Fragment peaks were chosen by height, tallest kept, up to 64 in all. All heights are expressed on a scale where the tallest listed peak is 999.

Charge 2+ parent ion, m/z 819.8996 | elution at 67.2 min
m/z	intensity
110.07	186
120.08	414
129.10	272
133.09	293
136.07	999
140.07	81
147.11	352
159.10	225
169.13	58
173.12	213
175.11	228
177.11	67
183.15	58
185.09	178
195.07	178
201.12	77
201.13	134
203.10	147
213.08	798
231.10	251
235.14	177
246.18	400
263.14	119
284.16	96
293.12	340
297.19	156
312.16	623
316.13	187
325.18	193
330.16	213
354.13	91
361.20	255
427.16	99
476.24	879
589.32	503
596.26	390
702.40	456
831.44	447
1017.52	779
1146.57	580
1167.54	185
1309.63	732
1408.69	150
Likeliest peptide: ETVYEWELLN[Deamidated]DVK, confident
Formula: C75H111N15O26
Share of listed intensity explained: 71%
Cleavages seen: 11 of 12
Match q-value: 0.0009
Peak labels: y1 at 147.11; y2 at 246.18; y3 at 361.20; y4 at 476.24; y5 at 589.32; y6 at 702.40; y7 at 831.44; y8 at 1017.52; y9 at 1146.57; y10 at 1309.63; y11 at 1408.69; b2 at 231.10; b3 at 330.16; y1-H2O at 129.10; b2-H2O at 213.08; b3-H2O at 312.16; a2 at 203.10; internal-TV at 201.12; internal-VY-CO at 235.14; internal-VY at 263.14; internal-EW at 316.13; Imm-Y at 136.07

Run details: The sample derives from Arabidopsis thaliana. The digest was prepared with trypsin. MS used: Orbitrap Exploris 480.